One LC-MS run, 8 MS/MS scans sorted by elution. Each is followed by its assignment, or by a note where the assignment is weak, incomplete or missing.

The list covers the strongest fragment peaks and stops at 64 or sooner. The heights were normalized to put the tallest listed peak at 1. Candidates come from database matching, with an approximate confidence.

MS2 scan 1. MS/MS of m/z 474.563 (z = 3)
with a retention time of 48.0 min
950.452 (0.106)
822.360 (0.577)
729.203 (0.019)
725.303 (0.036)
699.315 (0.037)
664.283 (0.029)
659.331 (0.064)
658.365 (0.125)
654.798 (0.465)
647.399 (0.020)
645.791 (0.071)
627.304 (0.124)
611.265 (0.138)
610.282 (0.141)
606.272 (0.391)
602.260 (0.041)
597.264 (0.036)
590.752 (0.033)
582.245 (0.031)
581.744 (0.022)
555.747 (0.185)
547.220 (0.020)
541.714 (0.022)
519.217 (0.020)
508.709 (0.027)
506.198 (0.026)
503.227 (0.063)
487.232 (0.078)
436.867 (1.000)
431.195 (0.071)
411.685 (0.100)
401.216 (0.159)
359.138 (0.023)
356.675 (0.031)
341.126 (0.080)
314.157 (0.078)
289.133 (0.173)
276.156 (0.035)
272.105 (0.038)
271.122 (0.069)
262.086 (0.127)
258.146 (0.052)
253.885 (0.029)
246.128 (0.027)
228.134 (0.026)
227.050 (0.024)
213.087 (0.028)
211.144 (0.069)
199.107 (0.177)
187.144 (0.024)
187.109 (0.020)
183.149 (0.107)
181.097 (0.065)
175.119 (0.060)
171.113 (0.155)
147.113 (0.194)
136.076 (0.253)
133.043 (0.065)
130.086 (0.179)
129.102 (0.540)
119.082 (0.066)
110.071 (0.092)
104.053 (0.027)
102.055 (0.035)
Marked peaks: y1 +K 147.11 | y2 +E 276.16 | y5 +GNY 610.28 | y6 +D 725.30 | y7 +P 822.36 | y7++ 411.69 | y8 +K 950.45 | y9++ +C(+57.02) 555.75 | y10++ +T 606.27 | y11++ +P 654.80 | y11+++ 436.87 | b2 +LP 211.14 | y1-H2O 129.10 | y1-NH3 130.09 | y2-H2O 258.15 | y10-H2O++ 597.26 | y11-H2O++ 645.79 | a2 183.15 | internal PT-CO 171.11 | internal PT-H2O 181.10 | internal PT 199.11 | internal PD 213.09 | internal TC(+57.02) 262.09 | internal C(+57.02)K 289.13 | internal PTC(+57.02)-H2O 341.13 | internal PTC(+57.02) 359.14 | internal PTC(+57.02)K 487.23 | internal PTC(+57.02)KPD 699.32 | immonium E 102.06 | immonium C(cam) 133.04 | immonium Y 136.08
Peptide call: LPTC(+57.02)KPDGNYEK
How sure: 99%
Could also be: none close

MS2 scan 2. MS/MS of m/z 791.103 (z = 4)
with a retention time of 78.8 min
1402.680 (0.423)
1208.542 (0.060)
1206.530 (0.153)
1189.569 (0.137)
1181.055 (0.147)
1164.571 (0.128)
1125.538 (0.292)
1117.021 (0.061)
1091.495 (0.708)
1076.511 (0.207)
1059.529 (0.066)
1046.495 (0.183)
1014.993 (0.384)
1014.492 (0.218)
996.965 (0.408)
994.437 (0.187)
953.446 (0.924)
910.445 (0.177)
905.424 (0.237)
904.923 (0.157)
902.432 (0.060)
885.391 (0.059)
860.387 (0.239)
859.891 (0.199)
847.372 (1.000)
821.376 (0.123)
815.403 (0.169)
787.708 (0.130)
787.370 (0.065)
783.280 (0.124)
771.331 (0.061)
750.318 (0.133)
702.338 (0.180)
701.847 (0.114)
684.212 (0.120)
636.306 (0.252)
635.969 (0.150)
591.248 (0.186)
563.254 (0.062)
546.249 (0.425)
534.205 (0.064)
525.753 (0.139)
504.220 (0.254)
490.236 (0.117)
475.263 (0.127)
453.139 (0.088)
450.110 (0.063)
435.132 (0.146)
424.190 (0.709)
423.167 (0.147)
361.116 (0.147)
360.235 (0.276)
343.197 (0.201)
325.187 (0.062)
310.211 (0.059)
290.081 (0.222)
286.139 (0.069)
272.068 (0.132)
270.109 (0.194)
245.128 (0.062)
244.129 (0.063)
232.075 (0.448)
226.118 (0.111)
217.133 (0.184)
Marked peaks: y3 +KGR 360.24 | y4 +D 475.26 | y6 +C(+57.02)D 750.32 | y7 +P 847.37 | y7++ 424.19 | y8 +F 994.44 | y9 +P 1091.50 | y9++ 546.25 | y12 +PTL 1402.68 | y12++ 701.85 | y16++ 904.92 | y17++ +P 953.45 | y17+++ 635.97 | y18++ +S 996.97 | y19++ +V 1046.50 | y21++ +GT 1125.54 | y22++ +Q 1189.57 | b2 +AC(+57.02) 232.08 | b3 +E 361.12 | b5 +C(+57.02)Y 684.21 | b6 +V 783.28 | y21-NH3++ 1117.02 | y22-NH3++ 1181.06 | internal PF-CO 217.13 | internal DK 244.13 | internal PF 245.13 | internal C(+57.02)E-H2O 272.07 | internal C(+57.02)E 290.08 | internal C(+57.02)YV 423.17 | internal C(+57.02)EC(+57.02) 450.11 | internal PPGHD 504.22 | y17+++ isotope 636.31 | y16++ isotope 905.42
Peptide call: AC(+57.02)EC(+57.02)YVQGTVSPPGHDPTLPFPC(+57.02)DDKGR picked at isotope +1
How sure: 99%
Could also be: none close

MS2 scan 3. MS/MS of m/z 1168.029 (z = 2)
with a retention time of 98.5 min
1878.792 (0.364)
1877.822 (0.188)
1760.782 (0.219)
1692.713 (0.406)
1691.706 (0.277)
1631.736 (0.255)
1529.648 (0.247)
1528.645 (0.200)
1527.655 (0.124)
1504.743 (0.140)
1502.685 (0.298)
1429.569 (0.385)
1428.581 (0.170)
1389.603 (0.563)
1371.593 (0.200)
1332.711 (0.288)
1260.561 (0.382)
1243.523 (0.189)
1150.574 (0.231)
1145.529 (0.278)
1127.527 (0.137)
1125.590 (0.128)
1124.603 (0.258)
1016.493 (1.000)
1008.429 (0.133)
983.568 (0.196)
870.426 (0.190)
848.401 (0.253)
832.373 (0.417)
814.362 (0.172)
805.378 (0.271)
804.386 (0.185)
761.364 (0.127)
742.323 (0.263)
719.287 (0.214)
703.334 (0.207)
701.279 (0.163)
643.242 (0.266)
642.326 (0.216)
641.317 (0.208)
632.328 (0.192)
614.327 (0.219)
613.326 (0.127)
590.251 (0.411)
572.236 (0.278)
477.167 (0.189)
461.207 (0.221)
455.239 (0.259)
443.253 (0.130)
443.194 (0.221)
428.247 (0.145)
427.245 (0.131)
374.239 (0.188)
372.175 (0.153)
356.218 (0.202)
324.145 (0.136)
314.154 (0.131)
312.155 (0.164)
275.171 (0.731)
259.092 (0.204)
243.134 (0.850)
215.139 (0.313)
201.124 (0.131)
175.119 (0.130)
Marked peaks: y2 +KQ 275.17 | y3 +V 374.24 | y5 +EE 632.33 | y6 +E 761.36 | y7 +S 848.40 | y9 +PA 1016.49 | y10 +E 1145.53 | y11 +D 1260.56 | y12 +E 1389.60 | y13 +I 1502.69 | y14 +E 1631.74 | y15 +E 1760.78 | b2 +LE 243.13 | b3 +I 356.22 | b4 +S 443.25 | b6 +ME 703.33 | b7 +E 832.37 | y10-H2O 1127.53 | y11-NH3 1243.52 | y12-H2O 1371.59 | b7-H2O 814.36 | a2 215.14 | a7 804.39 | internal IS 201.12 | internal EE 259.09 | internal EEI 372.18 | internal EISM 461.21 | internal SMEE 477.17
Peptide call: LEISMEEIEDEPASEEEVKQ picked at isotope +1
How sure: 99%
Could also be: none close

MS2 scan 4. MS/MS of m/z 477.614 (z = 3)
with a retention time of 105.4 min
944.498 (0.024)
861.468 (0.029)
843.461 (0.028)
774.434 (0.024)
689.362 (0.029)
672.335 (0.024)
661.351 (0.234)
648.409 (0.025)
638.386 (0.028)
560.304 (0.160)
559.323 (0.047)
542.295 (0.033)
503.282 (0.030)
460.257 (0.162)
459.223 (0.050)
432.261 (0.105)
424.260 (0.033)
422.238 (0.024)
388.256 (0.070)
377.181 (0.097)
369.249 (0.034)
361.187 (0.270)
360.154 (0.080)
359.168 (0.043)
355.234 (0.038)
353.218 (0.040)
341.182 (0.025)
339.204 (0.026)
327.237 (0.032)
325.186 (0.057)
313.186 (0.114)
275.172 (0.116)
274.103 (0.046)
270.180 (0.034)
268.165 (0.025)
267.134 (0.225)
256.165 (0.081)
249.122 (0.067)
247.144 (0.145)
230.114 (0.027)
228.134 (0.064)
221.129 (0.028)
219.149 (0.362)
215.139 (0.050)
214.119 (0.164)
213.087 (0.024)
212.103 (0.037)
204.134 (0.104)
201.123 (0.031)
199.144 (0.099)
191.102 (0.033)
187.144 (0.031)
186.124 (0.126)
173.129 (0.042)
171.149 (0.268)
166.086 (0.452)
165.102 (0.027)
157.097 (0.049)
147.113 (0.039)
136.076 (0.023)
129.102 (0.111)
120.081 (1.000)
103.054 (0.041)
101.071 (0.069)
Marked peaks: y1 +K 147.11 | y2 +G 204.13 | y3 +A 275.17 | y4 +L 388.26 | y5 +D 503.28 | y6 +G 560.30 | y7 +T 661.35 | y8 +L 774.43 | y9 +S 861.47 | b2 +VV 199.14 | b3 +G 256.17 | b4 +V 355.23 | y1-H2O 129.10 | y2-H2O 186.12 | y6-H2O 542.30 | y9-H2O 843.46 | y10-H2O 944.50 | b7-H2O 638.39 | a2 171.15 | a4 327.24 | internal GVL 270.18 | internal TGD 274.10 | internal VGVL 369.25
Peptide call: VVGVLTSLTGDLAGK picked at isotope +1
How sure: 99%
Could also be: none close

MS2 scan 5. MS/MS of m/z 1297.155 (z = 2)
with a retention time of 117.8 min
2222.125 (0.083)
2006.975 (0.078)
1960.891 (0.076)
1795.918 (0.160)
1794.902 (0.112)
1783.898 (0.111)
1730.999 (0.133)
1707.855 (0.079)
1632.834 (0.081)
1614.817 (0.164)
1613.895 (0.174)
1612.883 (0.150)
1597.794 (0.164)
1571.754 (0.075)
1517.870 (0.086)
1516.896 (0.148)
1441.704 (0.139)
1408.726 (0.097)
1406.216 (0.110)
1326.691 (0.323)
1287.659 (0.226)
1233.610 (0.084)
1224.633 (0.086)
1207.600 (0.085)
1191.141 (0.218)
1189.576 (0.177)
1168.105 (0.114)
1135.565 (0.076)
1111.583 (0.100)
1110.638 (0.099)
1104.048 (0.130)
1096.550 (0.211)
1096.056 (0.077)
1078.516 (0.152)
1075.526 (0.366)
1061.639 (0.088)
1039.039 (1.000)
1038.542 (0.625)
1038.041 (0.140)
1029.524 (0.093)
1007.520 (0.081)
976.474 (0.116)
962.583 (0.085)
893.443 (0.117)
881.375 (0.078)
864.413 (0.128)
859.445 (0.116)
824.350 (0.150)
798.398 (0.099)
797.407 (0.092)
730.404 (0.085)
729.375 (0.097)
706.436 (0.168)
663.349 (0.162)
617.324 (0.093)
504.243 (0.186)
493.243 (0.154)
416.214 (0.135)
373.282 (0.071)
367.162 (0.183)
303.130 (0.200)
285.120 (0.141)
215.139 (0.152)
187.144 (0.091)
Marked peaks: y4 493.24 | y6 +GL 663.35 | y8 +TE 893.44 | y10 +EI 1135.57 | y20++ 1038.04 | b2 +TL 215.14 | b8 797.41 | y11-NH3 1189.58 | y15-NH3 1632.83 | y20-NH3++ 1029.52 | a2 187.14 | y20++ isotope 1038.54 | y20++ 2nd isotope 1039.04
Peptide call: TLADDPALSGDKSLAEITEGLTNMK picked at isotope +3
How sure: 90%
Could also be: none close

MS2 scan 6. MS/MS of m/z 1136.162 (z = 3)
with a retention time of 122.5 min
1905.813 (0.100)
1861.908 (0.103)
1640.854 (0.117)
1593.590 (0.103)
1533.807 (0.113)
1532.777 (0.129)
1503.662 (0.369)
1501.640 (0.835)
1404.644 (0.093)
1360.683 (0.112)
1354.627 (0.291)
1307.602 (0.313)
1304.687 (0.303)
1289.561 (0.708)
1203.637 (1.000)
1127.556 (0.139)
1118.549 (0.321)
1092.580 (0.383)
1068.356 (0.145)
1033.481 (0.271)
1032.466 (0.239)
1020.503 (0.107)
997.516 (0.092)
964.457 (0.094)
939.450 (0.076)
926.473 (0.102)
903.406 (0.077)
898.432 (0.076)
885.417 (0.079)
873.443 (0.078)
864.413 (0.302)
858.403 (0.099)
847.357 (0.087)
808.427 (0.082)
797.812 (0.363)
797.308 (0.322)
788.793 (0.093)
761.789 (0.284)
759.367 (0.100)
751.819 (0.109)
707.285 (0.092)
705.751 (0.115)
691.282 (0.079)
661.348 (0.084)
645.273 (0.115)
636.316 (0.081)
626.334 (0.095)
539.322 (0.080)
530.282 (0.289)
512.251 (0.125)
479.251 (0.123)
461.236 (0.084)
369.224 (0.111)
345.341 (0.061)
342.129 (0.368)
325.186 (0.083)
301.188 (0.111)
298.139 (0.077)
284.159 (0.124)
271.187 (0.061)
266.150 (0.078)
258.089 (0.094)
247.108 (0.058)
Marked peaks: y8 1032.47 | y10 +PC(+57.02) 1289.56 | y10++ 645.27 | y12 +PD 1501.64 | b8 1068.36 | b12++ 761.79 | b13 +A 1593.59 | b13++ 797.31 | y15-NH3++ 898.43 | b13-NH3++ 788.79 | internal PED 342.13 | b13++ isotope 797.81
Peptide call: DRDDNEC(+57.02)YPEDLAVLVPDPC(+57.02)PETTYYMK picked at isotope +1
How sure: 60%
Could also be: none close

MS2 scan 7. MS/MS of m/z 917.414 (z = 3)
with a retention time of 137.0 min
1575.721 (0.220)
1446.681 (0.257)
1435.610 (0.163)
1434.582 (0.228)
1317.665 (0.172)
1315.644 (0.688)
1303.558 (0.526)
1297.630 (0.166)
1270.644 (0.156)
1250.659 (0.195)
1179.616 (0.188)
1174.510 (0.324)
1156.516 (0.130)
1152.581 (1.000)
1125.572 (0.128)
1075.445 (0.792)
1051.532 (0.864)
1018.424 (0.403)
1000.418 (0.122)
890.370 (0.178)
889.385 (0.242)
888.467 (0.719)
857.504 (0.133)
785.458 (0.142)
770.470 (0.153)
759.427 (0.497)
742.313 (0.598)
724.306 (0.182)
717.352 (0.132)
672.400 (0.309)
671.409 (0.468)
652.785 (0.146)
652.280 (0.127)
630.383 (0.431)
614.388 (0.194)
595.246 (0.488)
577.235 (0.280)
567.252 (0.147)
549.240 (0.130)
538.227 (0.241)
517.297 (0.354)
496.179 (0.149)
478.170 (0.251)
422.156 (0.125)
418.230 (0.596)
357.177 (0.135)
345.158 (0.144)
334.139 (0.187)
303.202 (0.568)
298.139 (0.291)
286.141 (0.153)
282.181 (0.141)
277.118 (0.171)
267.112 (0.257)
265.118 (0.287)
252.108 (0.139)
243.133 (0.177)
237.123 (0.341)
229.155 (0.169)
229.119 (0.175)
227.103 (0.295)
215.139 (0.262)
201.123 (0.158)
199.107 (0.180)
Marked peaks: y3 +GVK 303.20 | y4 +D 418.23 | y5 +V 517.30 | y6 +L 630.38 | y7 +E 759.43 | y8 +E 888.47 | y9 +Y 1051.53 | y10 +T 1152.58 | y11 +Y 1315.64 | y12 +M 1446.68 | y13 +E 1575.72 | b2 +EH 267.11 | b4 +ND 496.18 | b5 +V 595.25 | b6 +F 742.31 | b7 +F 889.39 | b8 +E 1018.42 | b9 +G 1075.45 | b9++ 538.23 | b10 +V 1174.51 | b11 +E 1303.56 | b11++ 652.28 | b12 +M 1434.58 | y2-NH3 229.16 | y11-H2O 1297.63 | b4-H2O 478.17 | b5-H2O 577.24 | b6-H2O 724.31 | b8-H2O 1000.42 | b10-H2O 1156.52 | a5 567.25 | internal VE-CO 201.12 | internal EL-CO 215.14 | internal VE 229.12 | internal YT-CO 237.12 | internal EL 243.13 | internal HN 252.11 | internal YT 265.12 | internal FE 277.12 | internal EGV 286.14 | internal FEG 334.14 | internal YEE 422.16 | b11++ isotope 652.79
Peptide call: EHNDVFFEGVEMYTYEELVDGVK picked at isotope +1
How sure: 99%
Could also be: none close

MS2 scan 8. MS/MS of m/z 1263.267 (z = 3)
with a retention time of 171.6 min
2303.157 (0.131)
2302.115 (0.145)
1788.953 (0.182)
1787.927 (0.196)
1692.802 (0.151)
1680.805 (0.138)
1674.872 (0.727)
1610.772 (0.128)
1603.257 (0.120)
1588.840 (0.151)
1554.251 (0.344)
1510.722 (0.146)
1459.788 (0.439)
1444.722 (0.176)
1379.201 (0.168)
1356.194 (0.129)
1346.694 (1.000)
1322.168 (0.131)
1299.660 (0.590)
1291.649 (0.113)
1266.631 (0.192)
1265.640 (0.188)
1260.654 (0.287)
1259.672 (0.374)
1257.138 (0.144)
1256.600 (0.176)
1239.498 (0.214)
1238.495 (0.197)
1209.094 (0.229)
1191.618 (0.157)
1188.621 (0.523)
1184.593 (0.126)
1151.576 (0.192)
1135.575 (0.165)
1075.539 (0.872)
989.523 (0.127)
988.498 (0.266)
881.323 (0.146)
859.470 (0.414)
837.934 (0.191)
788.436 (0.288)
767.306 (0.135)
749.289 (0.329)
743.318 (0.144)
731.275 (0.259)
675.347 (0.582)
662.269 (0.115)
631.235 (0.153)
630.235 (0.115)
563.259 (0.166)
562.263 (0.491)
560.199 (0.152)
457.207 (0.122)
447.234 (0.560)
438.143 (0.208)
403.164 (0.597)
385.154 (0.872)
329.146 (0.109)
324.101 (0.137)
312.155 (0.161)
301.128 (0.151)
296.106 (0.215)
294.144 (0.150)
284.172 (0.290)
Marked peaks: y2 +HK 284.17 | y3 +Y 447.23 | y4 +D 562.26 | y5 +L 675.35 | y6 +I 788.44 | y7 +A 859.47 | y8 +E 988.50 | y9 +S 1075.54 | y10 +L 1188.62 | y11 +A 1259.67 | y12 +S 1346.69 | y13 +L 1459.79 | y15 +SQ 1674.87 | y15++ 837.93 | y16 +I 1787.93 | y21 2302.12 | y21++ 1151.58 | y22++ +D 1209.09 | y23++ +L 1265.64 | y24++ +L 1322.17 | y25++ +N 1379.20 | y26++ +M 1444.72 | y29++ +NSM 1610.77 | b3 +ELC(+57.02) 403.16 | b6 +YNS 767.31 | y23-NH3++ 1257.14 | b3-H2O 385.15 | b5-H2O 662.27 | b6-H2O 749.29 | b7-NH3 881.32 | b10-H2O 1238.50 | b10-NH3 1239.50 | parent-H2O+++ 1256.60 | internal C(+57.02)Y-CO 296.11 | internal YH 301.13 | internal C(+57.02)Y 324.10 | internal AEQ 329.15 | internal C(+57.02)YN 438.14
Peptide call: ELC(+57.02)YNSMMNLLDGEAEQISQLSALSEAILDYHK picked at isotope +2
How sure: 99%
Could also be: none close

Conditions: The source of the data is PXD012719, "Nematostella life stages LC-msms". This one is from Nematostella vectensis. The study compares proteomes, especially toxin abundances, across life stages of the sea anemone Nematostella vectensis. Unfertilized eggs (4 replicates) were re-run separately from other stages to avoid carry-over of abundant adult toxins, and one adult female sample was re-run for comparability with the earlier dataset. Proteolysis was carried out with trypsin. Instrument: Q Exactive; fragmentation: HCD.